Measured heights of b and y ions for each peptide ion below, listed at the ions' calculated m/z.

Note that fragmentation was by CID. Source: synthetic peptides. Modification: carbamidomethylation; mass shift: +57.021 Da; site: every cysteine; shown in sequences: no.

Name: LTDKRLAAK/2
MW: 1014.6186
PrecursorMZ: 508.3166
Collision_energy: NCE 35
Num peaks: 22
147.113 5 y1
215.139 5 b2
218.150 11 y2
229.634 3 b4++
279.690 12 y5++
289.187 2 y3
330.166 34 b3
343.737 100 y6++
364.227 18 b6++
399.745 5 b7++
401.251 40 y7++
402.271 21 y4
435.264 30 b8++
451.775 19 y8++
558.372 15 y5
614.362 11 b5
686.467 64 y6
727.446 1 b6
798.483 22 b7
801.494 30 y7
869.520 50 b8
902.542 6 y8

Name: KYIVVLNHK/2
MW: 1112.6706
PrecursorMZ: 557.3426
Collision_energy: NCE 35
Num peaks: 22
256.153 1 y4++
284.172 6 y2
292.166 19 b2
302.197 1 b5++
305.687 1 y5++
355.221 2 y6++
398.215 21 y3
405.250 21 b3
411.763 4 y7++
415.760 1 b7++
484.290 20 b8++
493.295 100 y8++
504.318 30 b4
511.299 35 y4
603.386 25 b5
610.367 50 y5
709.436 77 y6
716.471 17 b6
822.520 92 y7
830.513 9 b7
967.572 37 b8
985.583 98 y8

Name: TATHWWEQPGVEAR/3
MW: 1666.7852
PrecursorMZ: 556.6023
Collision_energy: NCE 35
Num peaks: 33
173.092 1 b2
175.119 1 y1
246.156 5 y2
266.148 1 y5++
274.140 1 b3
299.143 1 b5++
314.674 58 y6++
375.199 7 y3
378.704 5 y7++
392.182 2 b6++
411.199 1 b4
443.225 2 y8++
456.704 7 b7++
474.267 5 y4
520.733 100 b8++
531.289 13 y5
536.265 1 y9++
569.259 4 b9++
597.278 5 b5
597.770 5 b10++
628.341 90 y6
629.304 17 y10++
647.304 6 b11++
697.834 1 y11++
711.826 4 b12++
747.344 1 b13++
748.357 6 y12++
756.400 5 y7
783.357 6 b6
885.442 1 y8
912.400 8 b7
1040.458 26 b8
1194.533 1 b10

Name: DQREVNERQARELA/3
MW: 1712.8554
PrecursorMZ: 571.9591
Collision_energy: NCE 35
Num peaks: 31
200.601 2 b3++
203.139 5 y2
244.093 16 b2
244.645 16 y4++
280.164 2 y5++
314.656 6 b5++
332.182 5 y3
371.678 2 b6++
400.194 14 b3
422.243 64 y7++
488.283 32 y4
543.786 41 y9++
559.320 37 y5
578.279 15 b9++
613.797 30 b10++
628.305 29 b5
657.842 100 y11++
687.378 92 y6
691.848 36 b11++
735.892 17 y12++
742.348 24 b6
756.369 45 b12++
843.480 8 y7
871.390 43 b7
972.522 2 y8
1027.492 1 b8
1086.565 1 y9
1155.550 1 b9
1185.633 1 y10
1226.587 1 b10
1314.676 1 y11

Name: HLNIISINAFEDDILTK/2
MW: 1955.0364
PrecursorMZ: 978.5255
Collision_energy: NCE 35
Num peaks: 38
361.245 10 y3
365.193 10 b3
474.329 18 y4
478.277 40 b4
526.269 1 y9++
562.317 3 b10++
583.290 1 y10++
589.356 16 y5
591.361 50 b5
626.838 2 b11++
678.393 12 b6
683.348 1 y12++
684.351 2 b12++
704.383 15 y6
741.865 2 b13++
791.477 26 b7
796.432 1 y14++
798.407 3 b14++
833.425 15 y7
853.454 1 y15++
905.473 27 b16++
905.520 27 b8
909.996 5 y16++
1051.531 18 y9
1123.626 12 b10
1165.573 63 y10
1252.668 15 b11
1278.658 30 y11
1365.690 100 y12
1367.695 48 b12
1478.774 64 y13
1482.722 16 b13
1591.858 16 y14
1595.806 10 b14
1705.901 51 y15
1708.891 9 b15
1809.938 5 b16
1818.985 3 y16

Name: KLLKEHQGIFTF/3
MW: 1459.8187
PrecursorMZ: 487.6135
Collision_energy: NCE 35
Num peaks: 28
166.086 10 y1
178.139 1 b3++
242.186 1 b2
267.134 7 y2
306.708 1 b5++
355.270 1 b3
375.237 1 b6++
414.202 2 y3
439.266 1 b7++
467.777 1 b8++
483.365 1 b4
524.319 10 b9++
527.286 1 y4
553.785 1 y9++
584.308 1 y5
597.853 20 b10++
610.327 1 y10++
612.408 1 b5
648.377 100 b11++
666.869 2 y11++
712.366 1 y6
749.467 1 b6
849.425 1 y7
877.525 1 b7
934.547 1 b8
978.468 1 y8
1047.631 1 b9
1106.563 1 y9

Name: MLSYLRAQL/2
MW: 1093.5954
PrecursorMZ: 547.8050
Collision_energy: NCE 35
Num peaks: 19
245.132 31 b2
260.160 2 y2
331.198 5 y3
332.164 9 b3
382.227 1 y6++
418.228 2 b7++
425.743 7 y7++
482.258 58 b8++
482.285 58 y8++
487.299 21 y4
495.227 4 b4
600.383 26 y5
608.311 6 b5
763.446 19 y6
764.412 17 b6
835.449 6 b7
850.478 100 y7
963.508 10 b8
963.562 10 y8

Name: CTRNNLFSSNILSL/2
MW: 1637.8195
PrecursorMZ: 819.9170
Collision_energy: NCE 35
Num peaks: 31
262.086 1 b2
332.218 8 y3
418.187 3 b3
445.302 2 y4
453.716 1 b7++
497.232 2 b8++
532.230 4 b4
540.748 1 b9++
559.345 3 y5
597.770 19 b10++
646.273 14 b5
646.377 14 y6
654.312 100 b11++
689.378 7 y12++
733.409 15 y7
739.902 1 y13++
754.370 68 b13++
759.357 31 b6
880.477 15 y8
906.425 49 b7
993.457 18 b8
993.562 18 y9
1080.489 10 b9
1107.604 1 y10
1194.532 11 b10
1221.647 2 y11
1307.616 39 b11
1377.749 1 y12
1420.700 7 b12
1478.796 1 y13
1507.732 1 b13